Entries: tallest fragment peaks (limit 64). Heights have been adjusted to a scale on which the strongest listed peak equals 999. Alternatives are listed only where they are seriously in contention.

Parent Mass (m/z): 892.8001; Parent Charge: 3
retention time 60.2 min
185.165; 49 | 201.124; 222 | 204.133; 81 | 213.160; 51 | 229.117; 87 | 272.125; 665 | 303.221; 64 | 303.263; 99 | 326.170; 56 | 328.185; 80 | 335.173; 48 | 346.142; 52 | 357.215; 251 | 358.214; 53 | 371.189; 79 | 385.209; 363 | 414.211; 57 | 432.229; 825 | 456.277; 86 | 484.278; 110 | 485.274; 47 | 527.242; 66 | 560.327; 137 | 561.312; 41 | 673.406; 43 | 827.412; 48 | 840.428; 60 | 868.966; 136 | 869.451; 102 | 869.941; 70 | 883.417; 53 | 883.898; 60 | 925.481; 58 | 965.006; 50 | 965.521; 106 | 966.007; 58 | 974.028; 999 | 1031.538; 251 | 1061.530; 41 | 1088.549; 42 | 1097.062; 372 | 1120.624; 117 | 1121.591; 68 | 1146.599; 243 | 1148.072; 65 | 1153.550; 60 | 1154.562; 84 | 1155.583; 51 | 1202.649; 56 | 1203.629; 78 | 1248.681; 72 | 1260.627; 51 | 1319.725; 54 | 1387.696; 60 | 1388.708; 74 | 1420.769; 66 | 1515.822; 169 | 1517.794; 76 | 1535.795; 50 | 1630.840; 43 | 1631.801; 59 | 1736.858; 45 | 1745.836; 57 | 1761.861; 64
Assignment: GVDIVMDPLGGSDTAKGYNLLKPMGK
How sure: very strong, 99%
PTMs: none; Calculated monoisotopic mass: 2675.3663 Da; Error: +4.6 ppm; Backbone bonds with an ion: 17 of 25; Source protein: Synaptic vesicle membrane protein VAT-1 homolog (VAT1, Q99536); Residues: 256-281
Marked peaks:
185.165; 49 (int IV-CO) | 201.124; 222 (int DI-CO) | 204.133; 81 (y2+) | 213.160; 51 (int IV) | 229.117; 87 (int DI) | 272.125; 665 (b3+) | 303.221; 64 (none) | 303.263; 99 (none) | 326.170; 56 (int DPL) | 328.185; 80 (int VDI) | 335.173; 48 (y3+) | 346.142; 52 (int VMD) | 357.215; 251 (a4+) | 358.214; 53 (none) | 371.189; 79 (none) | 385.209; 363 (b4+) | 414.211; 57 (none) | 432.229; 825 (y4+) | 456.277; 86 (none) | 484.278; 110 (b5+) | 485.274; 47 (none) | 527.242; 66 (none) | 560.327; 137 (y5+) | 561.312; 41 (none) | 673.406; 43 (y6+) | 827.412; 48 (b8+) | 840.428; 60 (y16++) | 868.966; 136 (y17++) | 869.451; 102 (none) | 869.941; 70 (none) | 883.417; 53 (none) | 883.898; 60 (none) | 925.481; 58 (y18++) | 965.006; 50 (y19-H2O++) | 965.521; 106 (y19-NH3++) | 966.007; 58 (none) | 974.028; 999 (y19++) | 1031.538; 251 (y20++) | 1061.530; 41 (none) | 1088.549; 42 (y21-NH3++) | 1097.062; 372 (y21++) | 1120.624; 117 (y10+) | 1121.591; 68 (none) | 1146.599; 243 (y22++) | 1148.072; 65 (none) | 1153.550; 60 (none) | 1154.562; 84 (none) | 1155.583; 51 (none) | 1202.649; 56 (none) | 1203.629; 78 (none) | 1248.681; 72 (none) | 1260.627; 51 (y24++) | 1319.725; 54 (y12+) | 1387.696; 60 (none) | 1388.708; 74 (none) | 1420.769; 66 (none) | 1515.822; 169 (none) | 1517.794; 76 (y14-H2O+) | 1535.795; 50 (y14+) | 1630.840; 43 (none) | 1631.801; 59 (none) | 1736.858; 45 (none) | 1745.836; 57 (none) | 1761.861; 64 (none)

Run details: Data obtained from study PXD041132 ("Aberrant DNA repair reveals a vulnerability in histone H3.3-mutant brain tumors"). Biological source: Homo sapiens. The sample: strain: U2OS; material: cells (histone gel bands from total extract). Protein cleavage by trypsin. Which instrument and fragmentation? Q Exactive HF and HCD.